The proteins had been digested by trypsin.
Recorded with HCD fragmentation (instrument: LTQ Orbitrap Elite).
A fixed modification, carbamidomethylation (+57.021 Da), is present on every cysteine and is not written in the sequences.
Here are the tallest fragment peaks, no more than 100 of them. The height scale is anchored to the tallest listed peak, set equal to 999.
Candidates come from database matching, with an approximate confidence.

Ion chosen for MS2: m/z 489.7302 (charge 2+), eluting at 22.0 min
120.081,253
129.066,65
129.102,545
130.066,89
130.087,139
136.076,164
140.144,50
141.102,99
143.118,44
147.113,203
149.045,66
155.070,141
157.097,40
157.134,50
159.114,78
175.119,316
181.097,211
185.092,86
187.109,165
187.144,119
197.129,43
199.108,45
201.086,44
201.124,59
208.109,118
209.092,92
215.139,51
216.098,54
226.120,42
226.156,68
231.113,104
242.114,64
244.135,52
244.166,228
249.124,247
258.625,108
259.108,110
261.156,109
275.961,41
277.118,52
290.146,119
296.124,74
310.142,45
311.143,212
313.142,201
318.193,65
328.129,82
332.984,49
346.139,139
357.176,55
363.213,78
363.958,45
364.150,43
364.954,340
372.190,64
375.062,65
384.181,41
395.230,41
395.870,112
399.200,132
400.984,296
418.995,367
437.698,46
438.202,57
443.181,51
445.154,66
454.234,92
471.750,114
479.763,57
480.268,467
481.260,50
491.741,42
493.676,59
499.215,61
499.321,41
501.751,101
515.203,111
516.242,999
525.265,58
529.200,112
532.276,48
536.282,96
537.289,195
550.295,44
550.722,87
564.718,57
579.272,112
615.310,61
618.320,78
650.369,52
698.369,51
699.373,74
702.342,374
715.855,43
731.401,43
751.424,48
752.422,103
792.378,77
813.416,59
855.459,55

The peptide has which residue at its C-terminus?
Residue: arginine (R).

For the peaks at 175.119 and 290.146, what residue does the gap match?
Gap: 115.027 | Match: aspartate (D) | Residue mass: 115.027

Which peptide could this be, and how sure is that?
1. EFSVPEDR: 95%

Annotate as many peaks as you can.
175.119 = y1 +R, 290.146 = y2 +D, 516.242 = y4 +PE, 258.625 = y4^2+, 615.310 = y5 +V, 702.342 = y6 +S, 277.118 = b2 +EF, 364.150 = b3 +S, 499.215 = y4-NH3, 259.108 = b2-H2O, 346.139 = b3-H2O, 249.124 = a2, 120.081 = imm. F